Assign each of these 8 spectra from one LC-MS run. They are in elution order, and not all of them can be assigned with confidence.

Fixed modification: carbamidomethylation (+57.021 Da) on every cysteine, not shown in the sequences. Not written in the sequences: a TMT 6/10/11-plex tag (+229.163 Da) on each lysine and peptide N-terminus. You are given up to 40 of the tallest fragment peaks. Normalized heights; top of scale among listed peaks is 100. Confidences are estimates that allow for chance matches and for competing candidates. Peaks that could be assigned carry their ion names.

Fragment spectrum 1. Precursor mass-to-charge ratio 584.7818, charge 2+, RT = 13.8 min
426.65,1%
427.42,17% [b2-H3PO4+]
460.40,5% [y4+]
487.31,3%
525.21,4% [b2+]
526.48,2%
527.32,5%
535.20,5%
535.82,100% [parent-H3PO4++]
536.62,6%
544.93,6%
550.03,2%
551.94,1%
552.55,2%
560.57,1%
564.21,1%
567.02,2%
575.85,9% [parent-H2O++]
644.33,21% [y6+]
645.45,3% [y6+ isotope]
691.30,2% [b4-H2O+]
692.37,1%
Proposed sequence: QS(ph)PSPSTR
Chance of being right: 25%
Runners-up: none in contention

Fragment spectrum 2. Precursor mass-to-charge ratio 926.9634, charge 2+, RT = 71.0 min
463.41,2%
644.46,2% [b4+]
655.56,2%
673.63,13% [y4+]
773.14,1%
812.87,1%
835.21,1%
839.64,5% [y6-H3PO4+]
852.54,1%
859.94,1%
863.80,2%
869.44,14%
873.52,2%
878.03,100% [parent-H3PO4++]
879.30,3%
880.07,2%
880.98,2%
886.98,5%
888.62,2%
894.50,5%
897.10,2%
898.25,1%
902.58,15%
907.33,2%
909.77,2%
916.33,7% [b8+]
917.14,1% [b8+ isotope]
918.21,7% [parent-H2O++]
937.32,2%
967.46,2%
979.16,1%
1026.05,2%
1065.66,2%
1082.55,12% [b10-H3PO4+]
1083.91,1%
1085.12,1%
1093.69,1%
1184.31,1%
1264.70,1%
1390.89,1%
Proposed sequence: GNNEGSGAPS(ph)PLSK
Chance of being right: 70%
Runners-up: none in contention

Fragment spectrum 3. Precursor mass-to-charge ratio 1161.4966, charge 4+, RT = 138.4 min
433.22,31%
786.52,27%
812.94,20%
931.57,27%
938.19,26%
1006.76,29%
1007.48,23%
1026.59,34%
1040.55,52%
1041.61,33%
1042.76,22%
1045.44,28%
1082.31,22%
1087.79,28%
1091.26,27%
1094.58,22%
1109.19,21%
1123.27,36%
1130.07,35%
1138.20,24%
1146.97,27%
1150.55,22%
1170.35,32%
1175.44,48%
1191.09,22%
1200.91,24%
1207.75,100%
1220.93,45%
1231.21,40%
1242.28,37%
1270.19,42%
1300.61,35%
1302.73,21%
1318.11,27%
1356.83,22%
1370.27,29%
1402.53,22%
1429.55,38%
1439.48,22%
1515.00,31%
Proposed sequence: unassigned

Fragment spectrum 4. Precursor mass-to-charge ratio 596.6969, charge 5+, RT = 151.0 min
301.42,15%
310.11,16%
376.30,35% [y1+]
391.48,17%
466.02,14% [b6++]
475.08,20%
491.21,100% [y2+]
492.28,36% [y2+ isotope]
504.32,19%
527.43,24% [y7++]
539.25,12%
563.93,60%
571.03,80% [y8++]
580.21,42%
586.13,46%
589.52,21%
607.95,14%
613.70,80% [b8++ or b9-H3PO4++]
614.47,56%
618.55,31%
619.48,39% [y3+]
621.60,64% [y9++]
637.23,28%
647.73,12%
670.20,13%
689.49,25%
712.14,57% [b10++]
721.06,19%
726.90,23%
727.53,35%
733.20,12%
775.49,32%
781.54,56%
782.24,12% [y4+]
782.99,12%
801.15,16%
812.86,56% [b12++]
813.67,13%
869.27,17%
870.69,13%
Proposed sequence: QGFPDRES(ph)PVSDLTSTGLYQDK with an M+1 precursor
Chance of being right: 90%
Runners-up: QGFPDRESPVS(ph)DLTSTGLYQDK with an M+1 precursor (prob. 5%)
The fragments leave the site open.
Source protein: Microtubule-associated protein 1B (Map1b, P14873)

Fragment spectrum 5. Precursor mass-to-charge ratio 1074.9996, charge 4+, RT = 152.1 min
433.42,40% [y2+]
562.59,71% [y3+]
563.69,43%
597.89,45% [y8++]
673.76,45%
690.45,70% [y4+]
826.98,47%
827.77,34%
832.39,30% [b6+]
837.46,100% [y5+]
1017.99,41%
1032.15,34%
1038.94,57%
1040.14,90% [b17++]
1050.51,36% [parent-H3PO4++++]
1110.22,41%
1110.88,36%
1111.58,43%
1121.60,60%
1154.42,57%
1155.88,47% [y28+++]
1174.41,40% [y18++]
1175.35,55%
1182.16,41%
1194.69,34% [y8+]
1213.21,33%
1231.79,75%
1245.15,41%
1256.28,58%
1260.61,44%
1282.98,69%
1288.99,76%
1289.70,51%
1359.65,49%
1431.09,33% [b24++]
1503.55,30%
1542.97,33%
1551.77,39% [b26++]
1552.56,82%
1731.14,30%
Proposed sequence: QSQGTTPDTT(ph)PARTPTEEGT(ph)PTSEQNPFLFQEGK with an M+1 precursor
Chance of being right: 15%
Runners-up: QSQGTTPDTT(ph)PART(ph)PTEEGTPTSEQNPFLFQEGK with an M+1 precursor (prob. 10%); QSQGTTPDTTPART(ph)PTEEGT(ph)PTSEQNPFLFQEGK with an M+1 precursor (prob. 10%); QSQGTTPDTT(ph)PARTPTEEGTPTS(ph)EQNPFLFQEGK with an M+1 precursor (prob. 5%)
The fragments leave the site open.

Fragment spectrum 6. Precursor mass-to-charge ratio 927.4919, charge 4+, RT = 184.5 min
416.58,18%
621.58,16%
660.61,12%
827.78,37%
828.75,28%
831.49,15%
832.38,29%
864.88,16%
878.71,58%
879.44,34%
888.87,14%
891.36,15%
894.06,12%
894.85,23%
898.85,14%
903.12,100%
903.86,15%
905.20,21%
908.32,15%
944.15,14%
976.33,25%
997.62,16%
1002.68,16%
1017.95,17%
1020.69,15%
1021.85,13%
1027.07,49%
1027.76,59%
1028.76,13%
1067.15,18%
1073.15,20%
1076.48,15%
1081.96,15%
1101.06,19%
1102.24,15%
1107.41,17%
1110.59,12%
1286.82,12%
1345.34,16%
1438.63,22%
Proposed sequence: not identified

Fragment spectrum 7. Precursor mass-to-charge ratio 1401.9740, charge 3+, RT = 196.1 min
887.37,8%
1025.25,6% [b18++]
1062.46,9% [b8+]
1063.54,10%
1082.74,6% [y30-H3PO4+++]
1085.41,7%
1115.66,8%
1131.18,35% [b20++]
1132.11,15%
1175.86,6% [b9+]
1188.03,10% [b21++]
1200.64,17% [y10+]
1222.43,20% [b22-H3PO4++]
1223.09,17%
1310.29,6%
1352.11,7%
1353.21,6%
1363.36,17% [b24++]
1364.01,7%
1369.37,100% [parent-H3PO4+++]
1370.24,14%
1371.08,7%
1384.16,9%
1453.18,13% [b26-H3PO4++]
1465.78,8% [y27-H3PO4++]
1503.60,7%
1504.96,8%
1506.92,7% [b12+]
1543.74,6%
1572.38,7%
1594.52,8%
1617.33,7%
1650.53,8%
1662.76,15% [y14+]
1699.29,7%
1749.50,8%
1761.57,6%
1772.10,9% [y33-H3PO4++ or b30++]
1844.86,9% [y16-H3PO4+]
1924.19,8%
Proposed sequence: EFGISPSDIPFSQGGGSRPDLS(ph)PSYDYDDFSPSITR with an M+1 precursor
Chance of being right: 80%
Runners-up: none in contention

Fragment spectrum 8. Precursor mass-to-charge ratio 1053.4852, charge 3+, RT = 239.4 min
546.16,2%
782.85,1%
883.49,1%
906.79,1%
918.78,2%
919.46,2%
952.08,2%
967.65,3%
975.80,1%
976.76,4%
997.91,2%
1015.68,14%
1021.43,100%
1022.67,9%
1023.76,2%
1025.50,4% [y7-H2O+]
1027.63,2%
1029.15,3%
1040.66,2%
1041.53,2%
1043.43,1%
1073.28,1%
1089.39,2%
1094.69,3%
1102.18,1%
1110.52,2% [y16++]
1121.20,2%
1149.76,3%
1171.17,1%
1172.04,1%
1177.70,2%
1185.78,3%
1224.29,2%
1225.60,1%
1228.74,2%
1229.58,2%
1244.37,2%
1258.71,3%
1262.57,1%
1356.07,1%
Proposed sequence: PFDPHDLWCEECNNAHSSVCPK with an M+1 precursor
Chance of being right: 10%
Runners-up: S(ph)GSGWSSSRGPYESGSGHSSGLGHRESR with an M+1 precursor (prob. 5%); SGSGWSSSRGPYES(ph)GSGHSSGLGHRESR with an M+1 precursor (prob. 5%); SGS(ph)GWSSSRGPYESGSGHSSGLGHRESR with an M+1 precursor (prob. 5%)

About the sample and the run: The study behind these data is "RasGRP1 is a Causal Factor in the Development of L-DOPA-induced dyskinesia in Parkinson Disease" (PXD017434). Sampled organism(s): Mus musculus. Sample details: material: striatum; treatment: L-DOPA; extract: phosphopeptide enrichment (Fe-NTA). The enzyme used for digestion was trypsin. MS/MS on Orbitrap Fusion, fragmentation by CID. Fragment tolerance: 0.5 m/z.